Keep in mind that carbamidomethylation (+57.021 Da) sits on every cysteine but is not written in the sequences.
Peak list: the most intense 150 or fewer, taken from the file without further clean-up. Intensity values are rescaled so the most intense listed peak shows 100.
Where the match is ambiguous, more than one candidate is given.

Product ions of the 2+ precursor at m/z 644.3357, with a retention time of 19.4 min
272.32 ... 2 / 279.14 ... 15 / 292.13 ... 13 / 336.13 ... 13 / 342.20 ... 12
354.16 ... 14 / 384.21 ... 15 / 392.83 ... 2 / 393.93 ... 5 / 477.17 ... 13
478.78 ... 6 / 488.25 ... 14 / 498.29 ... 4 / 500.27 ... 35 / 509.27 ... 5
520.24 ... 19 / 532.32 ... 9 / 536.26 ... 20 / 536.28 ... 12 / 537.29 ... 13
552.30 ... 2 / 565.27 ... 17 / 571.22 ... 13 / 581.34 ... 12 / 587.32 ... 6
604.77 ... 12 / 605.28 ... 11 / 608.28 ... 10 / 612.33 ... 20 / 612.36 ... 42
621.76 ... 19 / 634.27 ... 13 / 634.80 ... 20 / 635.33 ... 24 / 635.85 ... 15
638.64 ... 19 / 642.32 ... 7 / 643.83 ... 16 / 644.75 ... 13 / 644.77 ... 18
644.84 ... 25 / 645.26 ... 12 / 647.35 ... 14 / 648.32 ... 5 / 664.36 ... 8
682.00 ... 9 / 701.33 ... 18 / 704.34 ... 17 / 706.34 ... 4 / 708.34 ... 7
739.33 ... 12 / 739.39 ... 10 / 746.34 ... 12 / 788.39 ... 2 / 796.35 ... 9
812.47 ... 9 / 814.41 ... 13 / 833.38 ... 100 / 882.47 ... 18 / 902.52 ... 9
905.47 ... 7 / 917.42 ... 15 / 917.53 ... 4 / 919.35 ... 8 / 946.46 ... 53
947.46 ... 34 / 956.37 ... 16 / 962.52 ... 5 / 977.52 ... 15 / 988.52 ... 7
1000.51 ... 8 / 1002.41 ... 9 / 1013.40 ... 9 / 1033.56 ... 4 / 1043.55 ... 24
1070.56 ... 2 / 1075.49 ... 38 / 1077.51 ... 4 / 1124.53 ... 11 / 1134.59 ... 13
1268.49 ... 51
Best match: VLELEGM(ox)PVER 0.99
Modified residues: oxidation on M7
Molecular formula: C55H94N14O19S
Monoisotopic mass: 1286.6540 Da
Precursor error: +2.2 ppm
Explained intensity: 28%
Cleavages seen: 5 of 10
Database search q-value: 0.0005
Observed mass: 1286.657 Da
Residues whose order the peaks leave open: V1-L2, G6-M7, P8-R11
Labelled peaks:
833.38,y7
946.46,y8
1075.49,y9
500.27,y4
947.46,y8 M+1
635.33,parent-H2O(2+)
612.33,parent-CH4SO(2+)
704.34,y6
342.20,b3
788.39,b7

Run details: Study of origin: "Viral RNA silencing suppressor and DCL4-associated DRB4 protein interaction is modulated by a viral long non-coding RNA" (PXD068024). This sample is of Nicotiana benthamiana origin. Conditions of this sample: material: leaf; treatment: TurboID-EYFP-p14 (bait); extract: streptavidin enrichment of biotinylated proteins; dose: 200 µM biotin; time: 40 h post-infiltration plus 6 h biotin; method: timsTOF Pro 2, DDA. Proteolysis: trypsin.